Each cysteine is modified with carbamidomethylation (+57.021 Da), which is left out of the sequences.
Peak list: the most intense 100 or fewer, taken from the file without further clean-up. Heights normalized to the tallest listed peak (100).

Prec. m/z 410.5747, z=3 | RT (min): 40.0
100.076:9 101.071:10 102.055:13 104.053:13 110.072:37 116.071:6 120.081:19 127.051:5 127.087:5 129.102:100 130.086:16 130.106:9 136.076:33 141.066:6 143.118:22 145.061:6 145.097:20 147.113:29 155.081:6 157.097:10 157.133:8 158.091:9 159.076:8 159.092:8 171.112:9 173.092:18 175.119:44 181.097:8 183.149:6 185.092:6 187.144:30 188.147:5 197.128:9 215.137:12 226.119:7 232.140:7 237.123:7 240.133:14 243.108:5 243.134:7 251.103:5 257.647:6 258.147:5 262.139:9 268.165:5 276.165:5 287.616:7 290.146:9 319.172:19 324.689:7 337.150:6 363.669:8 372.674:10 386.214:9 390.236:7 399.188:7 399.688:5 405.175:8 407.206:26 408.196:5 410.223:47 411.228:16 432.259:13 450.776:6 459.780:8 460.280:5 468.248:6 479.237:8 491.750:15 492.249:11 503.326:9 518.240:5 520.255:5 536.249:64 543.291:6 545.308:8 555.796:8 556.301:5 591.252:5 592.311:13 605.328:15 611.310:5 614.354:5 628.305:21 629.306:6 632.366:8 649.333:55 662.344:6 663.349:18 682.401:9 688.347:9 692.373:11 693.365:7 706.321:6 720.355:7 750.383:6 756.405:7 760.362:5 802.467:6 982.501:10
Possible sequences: {"KVAEGLELKDK": "fairly confident, 90%"}
Mods: none
Monoisotopic mass: 1228.7027 Da
Error: -0.4 ppm
Intensity explained: 17%
Cleavages seen: 6 of 10
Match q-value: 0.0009
Source protein: Delta(14)-sterol reductase TM7SF2 (Tm7sf2, Q71KT5)
Residues: 83-93
Protein's organism: Mus musculus
Neutral mass: 1228.702 Da
Residues the ladder does not order: K1-E4, G5-L6
Peak labels:
102.06,imm(E)
129.10,y1-H2O+
130.09,y1-NH3+
130.11,y1-H2O+ 13C
147.11,y1+
262.14,y2+
390.24,y3+
468.25,b5-NH3+
503.33,y4+
614.35,y5-H2O+
632.37,y5+
802.47,y7+

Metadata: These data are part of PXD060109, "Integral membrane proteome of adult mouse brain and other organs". Sample organism: Mus musculus. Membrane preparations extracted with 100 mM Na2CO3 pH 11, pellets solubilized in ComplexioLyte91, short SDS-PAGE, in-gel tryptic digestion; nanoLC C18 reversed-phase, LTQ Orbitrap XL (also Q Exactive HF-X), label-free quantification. The proteins underwent trypsin digestion.